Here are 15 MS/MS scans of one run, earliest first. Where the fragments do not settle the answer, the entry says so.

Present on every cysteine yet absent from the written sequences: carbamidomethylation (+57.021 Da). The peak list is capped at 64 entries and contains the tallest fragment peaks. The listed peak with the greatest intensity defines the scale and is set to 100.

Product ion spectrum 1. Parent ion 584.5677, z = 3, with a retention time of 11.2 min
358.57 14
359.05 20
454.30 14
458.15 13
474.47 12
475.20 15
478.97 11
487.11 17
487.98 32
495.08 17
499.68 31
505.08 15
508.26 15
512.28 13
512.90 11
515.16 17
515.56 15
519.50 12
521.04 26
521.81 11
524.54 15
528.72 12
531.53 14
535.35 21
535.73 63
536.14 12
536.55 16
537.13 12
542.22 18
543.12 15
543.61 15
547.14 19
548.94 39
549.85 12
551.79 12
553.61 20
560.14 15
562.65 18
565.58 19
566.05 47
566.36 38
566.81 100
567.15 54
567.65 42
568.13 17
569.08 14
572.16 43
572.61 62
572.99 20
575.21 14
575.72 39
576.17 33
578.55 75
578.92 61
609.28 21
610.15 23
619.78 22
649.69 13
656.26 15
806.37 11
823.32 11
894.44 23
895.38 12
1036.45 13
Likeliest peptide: SGCTEDSGGGQGSGGGEPR
Confidence in the match: 90%
Alternatives: -
Monoisotopic mass: 1750.6813 Da; Bond coverage: 5 of 18
Peak labels:
572.61  y6
578.92  prec-H2O(3+)
535.35  b5
515.56  y5
1036.45  b11
551.79  y13(2+)

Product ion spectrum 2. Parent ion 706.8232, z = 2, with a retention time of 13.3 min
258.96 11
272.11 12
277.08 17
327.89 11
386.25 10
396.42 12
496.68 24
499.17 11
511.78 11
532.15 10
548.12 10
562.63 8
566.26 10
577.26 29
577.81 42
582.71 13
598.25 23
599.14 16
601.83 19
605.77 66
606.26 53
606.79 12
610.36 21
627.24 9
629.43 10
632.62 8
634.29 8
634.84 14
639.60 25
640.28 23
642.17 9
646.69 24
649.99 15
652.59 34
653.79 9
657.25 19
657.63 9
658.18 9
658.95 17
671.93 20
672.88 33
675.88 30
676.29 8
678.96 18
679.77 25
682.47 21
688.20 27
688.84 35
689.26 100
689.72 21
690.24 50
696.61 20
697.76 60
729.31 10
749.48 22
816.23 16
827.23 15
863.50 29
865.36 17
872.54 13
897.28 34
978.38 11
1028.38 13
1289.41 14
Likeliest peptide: TTGPPSDQQDNPR
Confidence in the match: 90%
Alternatives: -
Monoisotopic mass: 1411.6328 Da; Bond coverage: 6 of 12
Peak labels:
605.77  y11(2+)
697.76  prec-H2O(2+)
577.26  y10(2+)
872.54  y7
272.11  y2
386.25  y3
629.43  y5

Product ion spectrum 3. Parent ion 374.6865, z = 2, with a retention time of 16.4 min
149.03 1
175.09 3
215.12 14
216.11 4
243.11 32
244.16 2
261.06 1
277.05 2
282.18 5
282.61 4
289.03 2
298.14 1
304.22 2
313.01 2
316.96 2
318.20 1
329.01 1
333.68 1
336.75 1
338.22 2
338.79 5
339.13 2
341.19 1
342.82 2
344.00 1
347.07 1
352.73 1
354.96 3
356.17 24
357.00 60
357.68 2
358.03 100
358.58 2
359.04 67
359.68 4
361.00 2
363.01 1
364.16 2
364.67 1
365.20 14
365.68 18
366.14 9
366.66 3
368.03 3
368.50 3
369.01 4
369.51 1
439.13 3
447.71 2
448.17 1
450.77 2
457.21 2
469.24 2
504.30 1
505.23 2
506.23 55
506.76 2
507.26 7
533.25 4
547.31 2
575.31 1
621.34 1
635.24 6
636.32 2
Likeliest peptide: GADLMNK
Confidence in the match: 70%
Alternatives: another sequence or form 30%
Peak labels:
357.00  b4
243.11  y2-H2O
365.68  prec-H2O(2+)
339.13  b4-H2O

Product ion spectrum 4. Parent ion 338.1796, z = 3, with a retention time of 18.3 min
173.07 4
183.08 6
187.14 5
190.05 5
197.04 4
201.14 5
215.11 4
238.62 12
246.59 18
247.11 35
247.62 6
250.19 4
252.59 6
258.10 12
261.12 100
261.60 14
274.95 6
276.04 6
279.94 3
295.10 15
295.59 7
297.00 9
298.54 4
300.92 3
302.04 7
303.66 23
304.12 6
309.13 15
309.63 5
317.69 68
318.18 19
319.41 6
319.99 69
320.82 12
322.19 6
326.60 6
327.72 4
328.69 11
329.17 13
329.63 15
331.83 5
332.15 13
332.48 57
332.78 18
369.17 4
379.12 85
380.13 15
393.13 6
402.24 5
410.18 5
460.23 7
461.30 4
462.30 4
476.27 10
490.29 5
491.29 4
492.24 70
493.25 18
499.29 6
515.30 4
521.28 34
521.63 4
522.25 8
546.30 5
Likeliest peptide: LHQLQMDK
Confidence in the match: 50%
Alternatives: another sequence or form 50%
Peak labels:
261.12  y4(2+)
379.12  b3
492.24  b4
317.69  y5(2+)
332.48  prec-H2O(3+)
247.11  b4(2+)
521.28  y4
493.25  b4 isotope
380.13  b3 isotope
393.13  y3

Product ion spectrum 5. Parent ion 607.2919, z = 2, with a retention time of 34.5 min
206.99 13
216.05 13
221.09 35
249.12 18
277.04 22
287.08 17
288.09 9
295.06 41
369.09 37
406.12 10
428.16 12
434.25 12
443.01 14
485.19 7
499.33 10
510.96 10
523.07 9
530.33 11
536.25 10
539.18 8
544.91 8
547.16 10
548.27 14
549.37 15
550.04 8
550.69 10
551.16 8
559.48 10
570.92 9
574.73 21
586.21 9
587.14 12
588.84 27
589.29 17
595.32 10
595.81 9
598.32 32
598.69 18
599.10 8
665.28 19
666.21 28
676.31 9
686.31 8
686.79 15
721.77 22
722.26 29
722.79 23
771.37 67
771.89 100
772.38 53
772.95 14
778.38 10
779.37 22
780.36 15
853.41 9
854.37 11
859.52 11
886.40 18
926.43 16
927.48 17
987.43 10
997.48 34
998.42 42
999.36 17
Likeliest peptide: ISSLFTCEEK
Confidence in the match: 55%
Alternatives: another sequence or form 45%
Peak labels:
598.32  prec-H2O(2+)
666.21  y5
926.43  y7
548.27  b5
530.33  b5-H2O

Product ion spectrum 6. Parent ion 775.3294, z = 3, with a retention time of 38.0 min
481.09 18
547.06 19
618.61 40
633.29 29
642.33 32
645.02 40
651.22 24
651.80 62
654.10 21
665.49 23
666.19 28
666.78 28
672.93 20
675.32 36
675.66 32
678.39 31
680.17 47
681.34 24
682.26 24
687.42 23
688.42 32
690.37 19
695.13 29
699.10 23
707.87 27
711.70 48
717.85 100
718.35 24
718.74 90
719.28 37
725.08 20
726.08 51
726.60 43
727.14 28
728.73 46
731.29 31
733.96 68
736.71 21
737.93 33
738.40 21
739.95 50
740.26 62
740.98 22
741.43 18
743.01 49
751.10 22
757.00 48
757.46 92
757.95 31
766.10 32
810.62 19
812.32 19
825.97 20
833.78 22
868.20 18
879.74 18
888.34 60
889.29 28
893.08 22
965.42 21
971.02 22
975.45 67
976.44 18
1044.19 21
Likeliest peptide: TENDENGQAENFSMDPQLER
Confidence in the match: 90%
Alternatives: -
Monoisotopic mass: 2322.9659 Da; Bond coverage: 3 of 19
Peak labels:
757.46  y6
975.45  y8
888.34  b8 or y7
719.28  y12(2+) or b13(2+)
675.32  b12(2+)
642.33  y5
976.44  y8 isotope

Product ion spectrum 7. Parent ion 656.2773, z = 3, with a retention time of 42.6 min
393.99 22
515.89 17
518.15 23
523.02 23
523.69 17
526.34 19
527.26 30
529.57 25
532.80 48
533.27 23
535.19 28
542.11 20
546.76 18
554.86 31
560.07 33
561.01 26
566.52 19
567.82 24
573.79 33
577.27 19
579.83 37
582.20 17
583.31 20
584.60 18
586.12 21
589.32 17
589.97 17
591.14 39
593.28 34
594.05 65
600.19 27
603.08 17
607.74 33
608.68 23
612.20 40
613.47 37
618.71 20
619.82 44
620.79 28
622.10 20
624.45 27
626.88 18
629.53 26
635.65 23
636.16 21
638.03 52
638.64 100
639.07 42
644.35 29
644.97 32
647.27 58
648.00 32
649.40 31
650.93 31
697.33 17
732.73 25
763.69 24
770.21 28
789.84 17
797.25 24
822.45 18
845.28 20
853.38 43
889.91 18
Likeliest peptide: VMNPETM(ox)NTSGHDFEEL
Confidence in the match: 75%
Alternatives: VM(ox)NPETMNTSGHDFEEL 15%
Peak labels for the first candidate:
589.97  b11(2+)

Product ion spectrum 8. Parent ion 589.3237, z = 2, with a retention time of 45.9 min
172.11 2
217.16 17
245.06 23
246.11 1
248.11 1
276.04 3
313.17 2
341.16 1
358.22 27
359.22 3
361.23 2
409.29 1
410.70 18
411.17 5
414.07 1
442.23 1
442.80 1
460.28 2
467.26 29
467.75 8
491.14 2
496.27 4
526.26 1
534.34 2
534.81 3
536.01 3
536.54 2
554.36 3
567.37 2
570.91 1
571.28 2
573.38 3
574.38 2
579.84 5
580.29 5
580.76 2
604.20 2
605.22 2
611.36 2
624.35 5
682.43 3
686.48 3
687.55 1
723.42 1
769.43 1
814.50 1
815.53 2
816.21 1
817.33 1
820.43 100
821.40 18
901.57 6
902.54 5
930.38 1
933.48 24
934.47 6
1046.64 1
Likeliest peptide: M(ox)PFVLAAAVSR
Confidence in the match: 90%
Alternatives: -
Monoisotopic mass: 1176.6325 Da; Bond coverage: 2 of 10
Peak labels:
467.26  y9(2+)
933.48  y9
245.06  b2
217.16  a2
934.47  y9 isotope
580.29  prec-H2O(2+)
491.14  b4

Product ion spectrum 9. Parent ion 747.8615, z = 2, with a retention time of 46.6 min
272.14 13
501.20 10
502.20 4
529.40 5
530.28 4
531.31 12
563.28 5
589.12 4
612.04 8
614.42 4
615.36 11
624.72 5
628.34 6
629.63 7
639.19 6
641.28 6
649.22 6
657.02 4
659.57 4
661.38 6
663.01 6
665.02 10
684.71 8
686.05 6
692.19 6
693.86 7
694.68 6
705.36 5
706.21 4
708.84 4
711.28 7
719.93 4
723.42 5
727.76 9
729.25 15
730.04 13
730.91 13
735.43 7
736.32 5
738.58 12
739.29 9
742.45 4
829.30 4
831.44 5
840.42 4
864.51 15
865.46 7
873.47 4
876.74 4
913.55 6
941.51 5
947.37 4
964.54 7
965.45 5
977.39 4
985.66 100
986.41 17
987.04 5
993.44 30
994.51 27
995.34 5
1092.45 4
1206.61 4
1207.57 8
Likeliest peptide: AFPFRCSQPQEK
Confidence in the match: 80%
Alternatives: another sequence or form 20%
Peak labels:
501.20  y4
502.20  y4 isotope
977.39  b8-NH3

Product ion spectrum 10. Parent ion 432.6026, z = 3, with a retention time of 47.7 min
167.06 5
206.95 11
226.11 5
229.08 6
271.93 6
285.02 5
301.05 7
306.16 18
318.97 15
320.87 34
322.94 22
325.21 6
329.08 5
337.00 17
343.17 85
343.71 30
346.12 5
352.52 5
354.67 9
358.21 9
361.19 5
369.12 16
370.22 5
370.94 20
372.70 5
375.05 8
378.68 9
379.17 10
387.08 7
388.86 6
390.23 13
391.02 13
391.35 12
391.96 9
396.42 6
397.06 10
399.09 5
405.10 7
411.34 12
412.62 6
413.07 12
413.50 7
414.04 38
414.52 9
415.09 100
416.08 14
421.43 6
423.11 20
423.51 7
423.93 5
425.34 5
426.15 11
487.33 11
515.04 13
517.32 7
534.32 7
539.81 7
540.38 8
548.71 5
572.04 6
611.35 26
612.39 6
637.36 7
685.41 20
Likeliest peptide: VELVVAPAGVTLK
Confidence in the match: 90%
Alternatives: -
Monoisotopic mass: 1294.7860 Da; Bond coverage: 6 of 12
Peak labels:
343.17  y7(2+)
611.35  b6
685.41  y7
306.16  b6(2+)
390.23  b8(2+)
379.17  y8(2+)
354.67  b7(2+)
540.38  b5
517.32  y5
534.32  y11(2+)
612.39  b6 isotope
229.08  b2
361.19  y3

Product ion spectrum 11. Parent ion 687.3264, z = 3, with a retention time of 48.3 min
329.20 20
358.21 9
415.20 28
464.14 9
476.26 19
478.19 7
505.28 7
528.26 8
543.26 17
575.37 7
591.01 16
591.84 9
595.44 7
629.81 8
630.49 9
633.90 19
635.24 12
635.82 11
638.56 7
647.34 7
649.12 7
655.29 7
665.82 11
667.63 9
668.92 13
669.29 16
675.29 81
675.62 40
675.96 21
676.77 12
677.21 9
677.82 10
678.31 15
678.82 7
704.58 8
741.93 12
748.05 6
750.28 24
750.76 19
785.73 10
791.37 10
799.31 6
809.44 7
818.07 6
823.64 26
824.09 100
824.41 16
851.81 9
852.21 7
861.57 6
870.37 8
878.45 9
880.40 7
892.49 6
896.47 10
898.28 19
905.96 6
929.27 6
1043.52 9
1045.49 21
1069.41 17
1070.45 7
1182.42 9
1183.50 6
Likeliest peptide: LAYENYEADLSTFQGPGGK
Confidence in the match: 90%
Alternatives: -
Monoisotopic mass: 2058.9535 Da; Bond coverage: 6 of 18
Peak labels:
415.20  y5
823.64  b14(2+)
750.28  b13-H2O(2+)
1069.41  b9
543.26  y6
635.24  b11(2+)
791.37  y8
851.81  b15(2+)
878.45  y9
1182.42  b10
358.21  y4
1070.45  b9 isotope
1183.50  b10 isotope

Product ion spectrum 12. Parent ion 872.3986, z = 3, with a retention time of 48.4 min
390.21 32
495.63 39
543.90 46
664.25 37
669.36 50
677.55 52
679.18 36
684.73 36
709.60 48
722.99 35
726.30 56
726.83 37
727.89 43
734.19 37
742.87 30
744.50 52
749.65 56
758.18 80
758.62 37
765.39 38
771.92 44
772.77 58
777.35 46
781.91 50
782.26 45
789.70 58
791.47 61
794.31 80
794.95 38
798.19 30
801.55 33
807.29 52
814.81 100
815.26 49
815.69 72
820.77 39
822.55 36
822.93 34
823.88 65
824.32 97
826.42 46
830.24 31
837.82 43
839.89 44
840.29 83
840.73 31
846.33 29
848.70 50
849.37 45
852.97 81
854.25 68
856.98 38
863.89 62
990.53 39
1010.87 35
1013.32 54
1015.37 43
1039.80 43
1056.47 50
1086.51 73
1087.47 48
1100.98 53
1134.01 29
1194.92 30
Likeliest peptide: TNSAENNTASSSMAYPNLVAMASQR
Confidence in the match: 90%
Alternatives: -
Monoisotopic mass: 2614.1752 Da; Bond coverage: 5 of 24
Peak labels:
1086.51  y10
726.30  y13(2+)
1087.47  y10 isotope
990.53  b10
765.39  b15(2+)
856.98  y16(2+)
390.21  y3

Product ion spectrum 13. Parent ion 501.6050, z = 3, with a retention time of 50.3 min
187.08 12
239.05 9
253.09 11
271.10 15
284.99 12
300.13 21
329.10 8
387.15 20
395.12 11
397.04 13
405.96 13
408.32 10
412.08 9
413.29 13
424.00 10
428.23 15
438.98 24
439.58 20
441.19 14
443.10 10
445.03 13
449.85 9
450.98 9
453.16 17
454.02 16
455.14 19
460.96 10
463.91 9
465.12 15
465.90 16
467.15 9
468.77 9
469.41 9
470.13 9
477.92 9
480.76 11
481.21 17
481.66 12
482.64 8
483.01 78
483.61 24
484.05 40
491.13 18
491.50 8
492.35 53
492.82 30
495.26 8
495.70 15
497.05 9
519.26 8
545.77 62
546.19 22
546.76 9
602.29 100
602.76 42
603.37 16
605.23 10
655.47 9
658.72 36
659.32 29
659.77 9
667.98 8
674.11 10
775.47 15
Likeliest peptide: WLPFLSVDQLER
Confidence in the match: 90%
Alternatives: -
Monoisotopic mass: 1501.7929 Da; Bond coverage: 3 of 11
Peak labels:
602.29  y10(2+)
658.72  y11(2+)
300.13  b2
424.00  y7(2+)
329.10  b5(2+)

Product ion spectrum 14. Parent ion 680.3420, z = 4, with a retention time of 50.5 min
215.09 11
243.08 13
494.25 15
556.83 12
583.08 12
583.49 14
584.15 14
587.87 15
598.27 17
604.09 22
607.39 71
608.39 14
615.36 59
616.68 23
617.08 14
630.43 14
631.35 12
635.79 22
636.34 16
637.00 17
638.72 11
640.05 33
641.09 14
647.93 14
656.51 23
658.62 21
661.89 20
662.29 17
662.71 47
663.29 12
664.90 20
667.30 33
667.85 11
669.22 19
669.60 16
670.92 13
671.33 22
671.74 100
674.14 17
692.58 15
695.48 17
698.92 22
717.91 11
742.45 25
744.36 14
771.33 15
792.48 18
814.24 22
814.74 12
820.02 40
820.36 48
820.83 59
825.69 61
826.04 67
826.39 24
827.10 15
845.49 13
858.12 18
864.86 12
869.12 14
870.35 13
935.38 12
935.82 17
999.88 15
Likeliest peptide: IEPELEGSSAVTSHDSSTNGLISFIK
Confidence in the match: 90%
Alternatives: -
Monoisotopic mass: 2717.3396 Da; Bond coverage: 5 of 25
Peak labels:
607.39  y5
826.04  y24(3+)
820.83  b16(2+)
494.25  y4
999.88  b20(2+)
608.39  y5 isotope
243.08  b2
215.09  a2

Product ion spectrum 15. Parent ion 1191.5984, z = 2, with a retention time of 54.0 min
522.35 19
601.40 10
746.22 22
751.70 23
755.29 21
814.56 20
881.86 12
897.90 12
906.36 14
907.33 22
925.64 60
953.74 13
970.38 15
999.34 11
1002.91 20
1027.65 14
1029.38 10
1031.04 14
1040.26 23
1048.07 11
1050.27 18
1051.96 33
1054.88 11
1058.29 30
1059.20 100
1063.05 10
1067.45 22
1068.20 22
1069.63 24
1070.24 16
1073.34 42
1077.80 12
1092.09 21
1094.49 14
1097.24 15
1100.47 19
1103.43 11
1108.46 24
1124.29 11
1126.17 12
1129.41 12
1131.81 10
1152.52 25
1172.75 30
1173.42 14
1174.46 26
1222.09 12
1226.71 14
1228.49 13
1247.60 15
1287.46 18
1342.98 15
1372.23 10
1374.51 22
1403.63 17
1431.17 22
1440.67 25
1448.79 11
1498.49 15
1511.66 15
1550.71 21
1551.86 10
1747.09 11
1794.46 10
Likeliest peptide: GSSVAEGVSPSPPTAATSKTPGPGSR
Confidence in the match: 60%
Alternatives: another sequence or form 40%
Peak labels:
1058.29  y11
1152.52  b13
746.22  a9
1511.66  y16
1027.65  a12
1129.41  y12

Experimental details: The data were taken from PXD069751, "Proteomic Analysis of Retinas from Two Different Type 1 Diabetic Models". Species: Mus musculus. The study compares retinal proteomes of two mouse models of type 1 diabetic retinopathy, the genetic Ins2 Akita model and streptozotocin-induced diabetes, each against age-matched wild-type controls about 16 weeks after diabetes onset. Retinas homogenized in Tris with lithium dodecyl sulfate, reduced, alkylated, methanol-precipitated, trypsin digested, HLB cleanup; nanoLC (Aurora C18, 120 min gradient) with DIA on Orbitrap Eclipse, HCD. Recorded for this sample: material: retina. Proteins were proteolysed with trypsin. Instrument: Orbitrap Eclipse; fragmentation: CID. Fragment m/z values are accurate only to about 0.5.